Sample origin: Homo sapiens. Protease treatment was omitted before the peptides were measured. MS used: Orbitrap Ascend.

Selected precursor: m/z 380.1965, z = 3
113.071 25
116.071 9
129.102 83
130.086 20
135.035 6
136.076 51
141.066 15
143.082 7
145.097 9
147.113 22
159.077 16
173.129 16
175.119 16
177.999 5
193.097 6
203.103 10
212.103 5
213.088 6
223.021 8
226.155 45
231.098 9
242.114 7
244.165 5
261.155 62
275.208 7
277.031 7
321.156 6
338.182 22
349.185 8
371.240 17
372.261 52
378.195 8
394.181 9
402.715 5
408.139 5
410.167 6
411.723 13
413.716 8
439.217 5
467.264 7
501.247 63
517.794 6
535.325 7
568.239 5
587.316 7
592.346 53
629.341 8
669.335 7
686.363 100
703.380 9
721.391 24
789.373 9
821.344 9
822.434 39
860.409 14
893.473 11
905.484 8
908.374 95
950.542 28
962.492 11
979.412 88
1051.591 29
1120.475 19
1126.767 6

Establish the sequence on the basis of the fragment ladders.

Precursor record: m/z 380.1965 | charge 3+ | neutral mass 1137.568 Da.

y ladder from the C-terminus, baseline water + proton = 19.018:
y1 147.113: +128.095 = K
y2 275.208: +128.095 = K
y3 372.261: +97.053 = P
y4 535.325: +163.064 = Y
y5 592.346: +57.021 = G
y6 721.391: +129.045 = E
y7 822.434: +101.043 = T
y8 893.473: +71.039 = A
Step from the last y ion to MH+: 245.10 = tentatively M + N, order unknown

Combined: <245.10>ATEGYPKK. These steps give only the mass of each gap.

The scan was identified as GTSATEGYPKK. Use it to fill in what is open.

GTS weighs 245.101, for the gap of 245.10.
The whole peptide comes to 1137.567 Da, against 1137.568 measured.

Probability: 99%
Marked peaks:
147.113: y1
275.208: y2
372.261: y3
535.325: y4
592.346: y5
721.391: y6
822.434: y7
411.723: y7(2+)
893.473: y8
159.077: b2
129.102: y1-H2O
130.086: y1-NH3
703.380: y6-H2O
402.715: y7-H2O(2+)
962.492: y9-H2O
141.066: b2-H2O
136.076: Imm-Y